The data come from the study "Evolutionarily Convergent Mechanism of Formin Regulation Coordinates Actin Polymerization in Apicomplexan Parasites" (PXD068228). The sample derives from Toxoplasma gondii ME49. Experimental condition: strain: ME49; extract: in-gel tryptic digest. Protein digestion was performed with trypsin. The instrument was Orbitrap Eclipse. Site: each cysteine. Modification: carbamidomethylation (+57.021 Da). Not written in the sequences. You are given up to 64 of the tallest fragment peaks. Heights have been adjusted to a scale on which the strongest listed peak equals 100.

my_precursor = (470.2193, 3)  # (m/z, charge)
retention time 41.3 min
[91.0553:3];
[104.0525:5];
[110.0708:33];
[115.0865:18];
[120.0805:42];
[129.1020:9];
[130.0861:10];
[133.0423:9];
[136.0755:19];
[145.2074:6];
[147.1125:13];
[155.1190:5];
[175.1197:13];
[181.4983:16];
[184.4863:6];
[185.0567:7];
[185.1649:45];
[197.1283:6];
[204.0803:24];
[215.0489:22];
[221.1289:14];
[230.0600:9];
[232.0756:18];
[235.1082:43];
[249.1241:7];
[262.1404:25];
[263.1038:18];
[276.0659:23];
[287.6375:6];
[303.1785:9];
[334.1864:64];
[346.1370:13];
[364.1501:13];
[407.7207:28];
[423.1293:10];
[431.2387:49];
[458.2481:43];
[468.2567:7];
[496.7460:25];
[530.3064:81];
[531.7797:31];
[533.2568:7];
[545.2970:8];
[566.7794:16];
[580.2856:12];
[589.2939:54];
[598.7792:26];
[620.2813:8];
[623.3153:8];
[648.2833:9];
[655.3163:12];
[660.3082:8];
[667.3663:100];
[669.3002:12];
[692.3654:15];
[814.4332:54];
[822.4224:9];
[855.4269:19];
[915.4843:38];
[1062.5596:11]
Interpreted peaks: 175.1197 is y1 +R; 303.1785 is y2 +Q; 431.2387 is y3 +Q; 530.3064 is y4 +V; 667.3663 is y5 +H; 334.1864 is y5++; 814.4332 is y6 +F; 407.7207 is y6++; 915.4843 is y7 +T; 458.2481 is y7++; 1062.5596 is y8 +F; 531.7797 is y8++; 589.2939 is y9++ +D; 232.0756 is b2 +AC; 580.2856 is y9-H2O++; 660.3082 is y10-H2O++; 204.0803 is a2; 221.1289 is FT-CO internal; 235.1082 is DF-CO internal; 249.1241 is FT internal; 263.1038 is DF internal; 276.0659 is CD internal; 364.1501 is DFT internal; 533.2568 is FTFH internal; 110.0708 is imm H; 120.0805 is imm F; 133.0423 is imm C(cam)
Best candidate: ACDFTFHVQQR
Match confidence: 0.99
Formula: C61H89N19O18S
Calculated monoisotopic mass: 1407.6354 Da
Precursor mass error: +0.5 ppm
Explained intensity: 66%
Cleavages seen: 9 of 10
Protein match: Eukaryotic translation initiation factor 3 subunit 7, putative (TGME49_317720, A0A125YUR1)
Location: 68-78
Observed mass: 1407.636 Da
Order taken from the database: A1-C2